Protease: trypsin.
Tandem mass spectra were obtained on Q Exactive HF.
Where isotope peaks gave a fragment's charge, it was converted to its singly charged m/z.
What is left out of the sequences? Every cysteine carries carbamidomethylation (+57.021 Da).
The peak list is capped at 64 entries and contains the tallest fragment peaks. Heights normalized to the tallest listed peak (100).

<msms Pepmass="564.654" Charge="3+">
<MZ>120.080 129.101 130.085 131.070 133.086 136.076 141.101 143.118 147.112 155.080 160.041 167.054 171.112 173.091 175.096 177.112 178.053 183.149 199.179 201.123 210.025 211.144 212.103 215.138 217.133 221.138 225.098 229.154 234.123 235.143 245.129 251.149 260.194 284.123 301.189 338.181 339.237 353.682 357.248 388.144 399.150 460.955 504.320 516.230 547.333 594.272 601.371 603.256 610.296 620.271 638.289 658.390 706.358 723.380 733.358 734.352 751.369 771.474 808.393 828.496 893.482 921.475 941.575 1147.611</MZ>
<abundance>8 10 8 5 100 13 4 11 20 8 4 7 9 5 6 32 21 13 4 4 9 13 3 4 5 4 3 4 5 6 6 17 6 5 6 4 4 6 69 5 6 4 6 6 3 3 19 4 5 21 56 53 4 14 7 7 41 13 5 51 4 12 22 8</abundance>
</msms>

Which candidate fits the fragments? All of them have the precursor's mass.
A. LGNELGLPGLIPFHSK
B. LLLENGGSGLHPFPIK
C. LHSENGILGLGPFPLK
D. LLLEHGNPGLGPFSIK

C
Totals of matched b and y ions: 2 for A, 6 for B, 15 for C and 2 for D.

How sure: near certain, 99%
Peak labels: 147.112 -> y1, 260.194 -> y2, 357.248 -> y3, 504.320 -> y4, 601.371 -> y5, 301.189 -> y5++, 658.390 -> y6, 771.474 -> y7, 828.496 -> y8, 941.575 -> y9, 251.149 -> b2, 338.181 -> b3, 638.289 -> b6, 751.369 -> b7, 921.475 -> b9, 129.101 -> y1-H2O, 130.085 -> y1-NH3, 339.237 -> y3-H2O, 620.271 -> b6-H2O, 733.358 -> b7-H2O, 734.352 -> b7-NH3, 610.296 -> a6, 723.380 -> a7, 893.482 -> a9, 143.118 -> internal GI-CO, 155.080 -> internal GP, 171.112 -> internal GI, 183.149 -> internal PL-CO, 211.144 -> internal PL, 217.133 -> internal PF-CO, 225.098 -> internal HS, 245.129 -> internal PF, 388.144 -> internal SENG, 120.080 -> Imm-F